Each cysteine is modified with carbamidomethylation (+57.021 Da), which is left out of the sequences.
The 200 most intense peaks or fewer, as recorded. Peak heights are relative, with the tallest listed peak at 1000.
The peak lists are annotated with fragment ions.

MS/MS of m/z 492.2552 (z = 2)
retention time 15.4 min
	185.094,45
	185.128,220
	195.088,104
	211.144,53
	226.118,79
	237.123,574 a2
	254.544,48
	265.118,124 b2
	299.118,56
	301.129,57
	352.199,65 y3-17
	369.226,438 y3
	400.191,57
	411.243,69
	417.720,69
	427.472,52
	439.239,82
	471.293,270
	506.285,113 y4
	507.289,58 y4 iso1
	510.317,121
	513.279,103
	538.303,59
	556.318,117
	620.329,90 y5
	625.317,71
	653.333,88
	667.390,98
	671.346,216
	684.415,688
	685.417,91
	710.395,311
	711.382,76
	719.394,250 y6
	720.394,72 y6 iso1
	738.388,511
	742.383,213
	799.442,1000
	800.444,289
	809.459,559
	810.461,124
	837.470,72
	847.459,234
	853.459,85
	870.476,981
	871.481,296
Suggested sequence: TYVNHPPR (confidence 0.99)
Modifications: none
Theoretical neutral mass: 982.4985 Da
Mass error: -2.7 ppm
Explained intensity: 19%
Cleavages seen: 4 of 7
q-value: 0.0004
Source protein: Nucleoporin (LMXM_27_0380, E9AYU0)
Residues: 998-1005
Taxon: Leishmania mexicana
Precursor neutral mass: 982.496 Da
Probably mixed in: LADGRPGAVK (2+), giving b2 185.128, y5 471.293, b5 513.279, y7 684.415, b8 738.388, y8 799.442, y9 870.476

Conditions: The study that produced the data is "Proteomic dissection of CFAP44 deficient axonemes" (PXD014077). Biological source: Leishmania mexicana MHOM/GT/2001/U1103. Sample details: strain: MHOM/GT/2001/U1103 Cas9 T7; material: flagellar skeletons (axonemes) of promastigotes; genotype: parental (Cas9 T7); extract: detergent- and salt-insoluble flagellar skeleton fraction. The peptides come from proteins digested with trypsin. The measurements used Q Exactive as the mass spectrometer and HCD for fragmentation.